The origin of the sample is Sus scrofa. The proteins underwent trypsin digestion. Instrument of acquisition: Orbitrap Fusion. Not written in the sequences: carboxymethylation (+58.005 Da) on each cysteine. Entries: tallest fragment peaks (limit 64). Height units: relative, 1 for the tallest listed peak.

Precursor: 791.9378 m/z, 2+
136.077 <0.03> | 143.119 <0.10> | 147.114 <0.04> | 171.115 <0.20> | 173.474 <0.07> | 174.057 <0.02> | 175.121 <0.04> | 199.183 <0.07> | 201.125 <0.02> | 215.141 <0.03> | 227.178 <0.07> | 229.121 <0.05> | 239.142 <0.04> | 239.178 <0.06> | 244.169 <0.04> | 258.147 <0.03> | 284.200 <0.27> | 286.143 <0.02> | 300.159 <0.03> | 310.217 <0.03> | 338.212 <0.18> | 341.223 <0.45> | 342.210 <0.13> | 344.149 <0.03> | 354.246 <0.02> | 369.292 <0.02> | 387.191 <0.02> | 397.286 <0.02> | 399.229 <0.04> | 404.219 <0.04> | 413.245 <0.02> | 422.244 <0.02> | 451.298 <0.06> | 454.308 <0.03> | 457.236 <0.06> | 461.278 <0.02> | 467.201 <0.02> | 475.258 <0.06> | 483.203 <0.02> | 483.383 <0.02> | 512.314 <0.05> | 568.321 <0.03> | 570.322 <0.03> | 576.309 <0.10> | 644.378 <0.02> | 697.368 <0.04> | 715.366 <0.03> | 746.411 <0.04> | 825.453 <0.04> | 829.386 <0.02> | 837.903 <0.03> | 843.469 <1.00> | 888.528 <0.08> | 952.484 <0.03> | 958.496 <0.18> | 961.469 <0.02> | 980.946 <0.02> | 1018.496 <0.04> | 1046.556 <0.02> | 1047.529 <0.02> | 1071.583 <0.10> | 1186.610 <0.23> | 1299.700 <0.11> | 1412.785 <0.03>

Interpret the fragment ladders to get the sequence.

Taking the precursor at m/z 791.9378 with its charge of 2+, we get a neutral mass of 1581.861 Da.

Take water plus a proton (19.018) as the start and read the y series from the C-terminus:
y1 147.114: +128.096 = K
y3 404.219: +257.105 = possibly A + W, or E + Q
y4 475.258: +71.039 = A
y5 576.309: +101.051 = T
y7 746.411: +170.102 = possibly A + V, or G + L/I
y8 843.469: +97.058 = P
y9 958.496: +115.027 = D
y10 1071.583: +113.087 = L/I
y11 1186.610: +115.027 = D
y12 1299.700: +113.090 = L/I
y13 1412.785: +113.085 = L/I
What remains between the final y ion and the whole peptide (MH+)? 170.08 = an unread stretch

The b ions, taken from the N-terminus, build up from a proton (1.007):
b2 171.115: +170.108 = possibly A + V, or G + L/I
b3 284.200: +113.085 = L/I
b4 397.286: +113.086 = L/I
b5 512.314: +115.028 = D

Result: [170.108]LLDLDP[170.102]TA[257.105]K, incomplete where a mass is shown. I and L are not distinguished.

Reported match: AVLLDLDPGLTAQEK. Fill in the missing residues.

- AV: calculated 170.106, observed 170.108
- GL: calculated 170.106, observed 170.102
- QE: calculated 257.101, observed 257.105
The whole peptide comes to 1581.861 Da, against 1581.861 measured.

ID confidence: very strong
What each peak is: y1 +K 147.114 | y3 +QE 404.219 | y4 +A 475.258 | y5 +T 576.309 | y7 +GL 746.411 | y8 +P 843.469 | y9 +D 958.496 | y10 +L 1071.583 | y11 +D 1186.610 | y12 +L 1299.700 | y13 +L 1412.785 | b2 +AV 171.115 | b3 +L 284.200 | b4 +L 397.286 | b5 +D 512.314 | y2-H2O 258.147 | y3-NH3 387.191 | y8-H2O 825.453 | a2 143.119 | a4 369.292 | internal LL-CO 199.183 | internal LD-CO 201.125 | internal LT 215.141 | internal LL 227.178 | internal LD 229.121 | internal LLD 342.210 | internal DLD 344.149 | internal LDLD 457.236